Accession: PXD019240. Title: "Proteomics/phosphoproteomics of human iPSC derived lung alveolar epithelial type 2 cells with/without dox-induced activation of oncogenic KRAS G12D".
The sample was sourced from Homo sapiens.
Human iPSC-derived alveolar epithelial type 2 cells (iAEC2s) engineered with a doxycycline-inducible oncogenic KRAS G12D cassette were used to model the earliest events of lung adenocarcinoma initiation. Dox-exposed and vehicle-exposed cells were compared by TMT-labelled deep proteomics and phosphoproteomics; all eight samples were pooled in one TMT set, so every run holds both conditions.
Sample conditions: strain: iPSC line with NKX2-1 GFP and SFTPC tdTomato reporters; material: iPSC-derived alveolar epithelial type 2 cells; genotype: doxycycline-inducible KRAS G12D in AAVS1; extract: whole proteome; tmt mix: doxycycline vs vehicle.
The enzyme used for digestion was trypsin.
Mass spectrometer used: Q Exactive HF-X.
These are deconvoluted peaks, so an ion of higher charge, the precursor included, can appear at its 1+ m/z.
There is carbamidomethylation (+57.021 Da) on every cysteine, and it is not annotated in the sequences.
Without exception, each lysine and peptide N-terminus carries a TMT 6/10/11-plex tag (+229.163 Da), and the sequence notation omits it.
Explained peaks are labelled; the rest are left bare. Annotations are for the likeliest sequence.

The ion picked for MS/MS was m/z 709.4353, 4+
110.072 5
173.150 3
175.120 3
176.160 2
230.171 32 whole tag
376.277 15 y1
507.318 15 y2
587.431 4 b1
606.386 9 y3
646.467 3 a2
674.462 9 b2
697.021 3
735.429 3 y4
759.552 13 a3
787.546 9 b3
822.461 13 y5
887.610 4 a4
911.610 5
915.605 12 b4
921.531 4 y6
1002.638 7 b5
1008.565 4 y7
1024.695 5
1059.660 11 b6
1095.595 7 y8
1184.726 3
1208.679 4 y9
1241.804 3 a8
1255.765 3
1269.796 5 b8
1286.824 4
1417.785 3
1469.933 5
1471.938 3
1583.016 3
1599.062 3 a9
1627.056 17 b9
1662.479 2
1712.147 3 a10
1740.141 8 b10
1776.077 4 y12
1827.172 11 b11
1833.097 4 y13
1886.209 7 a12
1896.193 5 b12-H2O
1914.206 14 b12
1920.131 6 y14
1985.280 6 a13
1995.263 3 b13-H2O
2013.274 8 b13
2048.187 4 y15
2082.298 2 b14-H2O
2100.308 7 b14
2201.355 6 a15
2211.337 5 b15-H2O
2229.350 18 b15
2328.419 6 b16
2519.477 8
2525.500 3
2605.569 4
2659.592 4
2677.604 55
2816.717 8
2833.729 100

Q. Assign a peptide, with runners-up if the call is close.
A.
1. KSIQSGPLKISSVSEVMK, 0.99

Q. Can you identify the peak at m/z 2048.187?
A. Peak m/z 2048.187 -> y15: the last 15 residues (QSGPLKISSVSEVMK), charge 1+.

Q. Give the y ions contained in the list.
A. y1, y2, y3, y4, y5, y6, y7, y8, y9, y12, y13, y14 and y15.